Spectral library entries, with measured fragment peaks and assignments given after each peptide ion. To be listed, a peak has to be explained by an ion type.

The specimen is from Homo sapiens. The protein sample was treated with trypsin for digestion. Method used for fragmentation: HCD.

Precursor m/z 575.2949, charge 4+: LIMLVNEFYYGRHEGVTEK
199.180 (100) "a2" / 227.176 (36) "b2" / 358.214 (7) "b3" / 377.204 (5) "y3" / 506.764 (7) "y9++" /
588.292 (27) "y10++" / 669.827 (35) "y11++" / 743.363 (30) "y12++" / 807.883 (30) "y13++" / 864.903 (70) "y14++" /
905.426 (5) "y15-H2O++" / 905.928 (7) "y15-NH3++" / 914.439 (71) "y15++" / 970.974 (17) "y16++"
Conf.: near certain